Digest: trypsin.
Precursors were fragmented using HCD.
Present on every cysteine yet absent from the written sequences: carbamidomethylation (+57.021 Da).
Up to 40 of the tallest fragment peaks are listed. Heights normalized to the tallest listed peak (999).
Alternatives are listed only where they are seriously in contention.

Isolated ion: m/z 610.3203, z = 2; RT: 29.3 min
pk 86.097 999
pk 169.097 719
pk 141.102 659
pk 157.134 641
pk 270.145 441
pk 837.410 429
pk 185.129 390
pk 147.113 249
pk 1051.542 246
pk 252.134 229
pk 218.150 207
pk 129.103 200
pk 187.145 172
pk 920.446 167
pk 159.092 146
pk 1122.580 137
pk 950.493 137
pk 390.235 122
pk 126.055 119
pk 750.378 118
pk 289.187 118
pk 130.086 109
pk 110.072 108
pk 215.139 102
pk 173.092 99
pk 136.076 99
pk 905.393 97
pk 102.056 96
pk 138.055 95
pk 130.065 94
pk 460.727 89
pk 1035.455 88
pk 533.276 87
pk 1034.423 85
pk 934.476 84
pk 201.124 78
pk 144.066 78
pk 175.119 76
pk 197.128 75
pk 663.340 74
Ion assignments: 86.10 (imm(L/I)); 169.10 (b2); 141.10 (a2); 270.15 (b3); 837.41 (y8); 147.11 (y1); 1051.54 (y10); 252.13 (b3-H2O); 218.15 (y2); 129.10 (y1-H2O); 187.15 (internal TI-CO); 159.09 (imm(W)); 1122.58 (y11); 950.49 (y9); 390.24 (y4); 750.38 (y7); 289.19 (y3); 130.09 (y1-NH3); 215.14 (internal TI); 173.09 (internal AT); 201.12 (y2-NH3); 197.13 (internal TI-H2O); 663.34 (y6)
Proposed peptide: PATISSSWTAAK (confidence 0.99)
Mass error: +1.3 ppm; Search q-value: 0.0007; Observed mass: 1218.626 Da; Order taken from the database: S7-W8